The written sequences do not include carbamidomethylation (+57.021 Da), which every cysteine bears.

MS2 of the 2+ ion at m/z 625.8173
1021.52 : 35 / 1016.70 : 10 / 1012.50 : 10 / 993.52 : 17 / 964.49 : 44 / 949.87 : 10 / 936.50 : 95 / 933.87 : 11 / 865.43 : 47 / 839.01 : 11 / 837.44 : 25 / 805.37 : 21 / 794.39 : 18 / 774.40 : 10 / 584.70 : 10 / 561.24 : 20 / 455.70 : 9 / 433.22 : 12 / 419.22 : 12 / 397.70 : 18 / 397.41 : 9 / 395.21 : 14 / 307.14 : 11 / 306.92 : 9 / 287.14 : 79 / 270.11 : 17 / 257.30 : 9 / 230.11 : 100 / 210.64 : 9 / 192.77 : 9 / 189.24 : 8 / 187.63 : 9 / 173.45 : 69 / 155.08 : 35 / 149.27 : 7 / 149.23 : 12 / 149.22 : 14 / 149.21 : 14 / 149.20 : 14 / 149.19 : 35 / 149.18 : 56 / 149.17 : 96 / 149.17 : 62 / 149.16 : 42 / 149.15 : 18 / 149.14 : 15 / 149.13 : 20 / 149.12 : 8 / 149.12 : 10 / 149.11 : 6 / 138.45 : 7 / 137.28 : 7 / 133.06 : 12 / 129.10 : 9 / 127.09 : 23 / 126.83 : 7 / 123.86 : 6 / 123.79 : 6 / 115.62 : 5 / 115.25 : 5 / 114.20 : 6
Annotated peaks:
133.06: y(1)
230.11: y(2)
287.14: y(3)
395.21: b(3)
794.39: b(8)
397.70: b(8)^2
865.43: b(9)
433.22: b(9)^2
964.49: b(10)
1021.52: b(11)
270.11: y(3)-NH3
837.44: a(9)
936.50: a(10)
993.52: a(11)
Candidate peptides: {"THRPTGGSAVGPN": "very high, 99%"}
Elemental formula: C51H83N19O18
Calculated mass: 1249.6163 Da
Mass error: +3.0 ppm
Explained intensity: 39%
Bonds covered: 6 of 12
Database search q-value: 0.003
Neutral mass: 1249.620 Da
Residues whose order the peaks leave open: T1-R3, P4-S8

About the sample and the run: Sampled organism(s): Fusobacterium nucleatum subsp. nucleatum ATCC 23726. Proteolysis was carried out with trypsin. Data were collected with HCD fragmentation on Orbitrap Fusion.